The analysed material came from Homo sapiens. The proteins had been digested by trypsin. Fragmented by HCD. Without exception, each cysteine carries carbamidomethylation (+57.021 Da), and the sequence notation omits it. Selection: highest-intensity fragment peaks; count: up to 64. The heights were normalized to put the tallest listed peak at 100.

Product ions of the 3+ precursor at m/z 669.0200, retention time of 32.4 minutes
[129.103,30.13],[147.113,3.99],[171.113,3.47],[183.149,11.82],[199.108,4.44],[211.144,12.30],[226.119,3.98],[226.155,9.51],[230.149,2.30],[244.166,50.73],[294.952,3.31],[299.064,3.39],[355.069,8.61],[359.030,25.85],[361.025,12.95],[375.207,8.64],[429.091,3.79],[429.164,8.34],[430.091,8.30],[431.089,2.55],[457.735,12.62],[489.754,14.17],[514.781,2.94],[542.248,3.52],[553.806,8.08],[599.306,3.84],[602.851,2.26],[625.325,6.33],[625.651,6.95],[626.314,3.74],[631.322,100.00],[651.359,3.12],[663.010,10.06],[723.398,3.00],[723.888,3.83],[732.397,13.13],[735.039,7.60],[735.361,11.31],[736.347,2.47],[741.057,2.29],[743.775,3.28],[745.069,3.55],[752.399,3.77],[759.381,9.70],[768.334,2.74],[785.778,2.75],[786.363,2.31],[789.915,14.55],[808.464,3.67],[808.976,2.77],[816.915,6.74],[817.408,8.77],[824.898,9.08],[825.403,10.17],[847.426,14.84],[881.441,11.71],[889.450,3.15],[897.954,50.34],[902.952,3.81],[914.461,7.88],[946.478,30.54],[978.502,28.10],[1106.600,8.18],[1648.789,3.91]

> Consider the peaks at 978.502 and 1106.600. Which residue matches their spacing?
gap=128.098; residue=lysine (K); residue mass=128.095

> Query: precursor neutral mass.
2004.038 Da, calculated as (m/z − 1.00728) × 3.

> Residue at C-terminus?
Lysine (K)

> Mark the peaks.
147.11	y1
244.17	y2
375.21	y3
651.36	y5
752.40	y6
881.44	y7
978.50	y8
489.75	y8(2+)
1106.60	y9
553.81	y9(2+)
732.40	y12(2+)
789.92	y13(2+)
847.43	y14(2+)
897.95	y15(2+)
946.48	y16(2+)
631.32	y16(3+)
211.14	b2
542.25	b5
759.38	b13(2+)
129.10	y1-18
226.16	y2-18
723.40	y12-18(2+)
723.89	y12-17(2+)
889.45	y15-17(2+)
183.15	a2
663.01	p-18(3+)
171.11	internal-PT-28
199.11	internal-PT
230.15	internal-TK
429.16	internal-PTDN[Deamidated]

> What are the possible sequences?
1. LPTDN[Deamidated]QTKKPETYLMPK: 0.90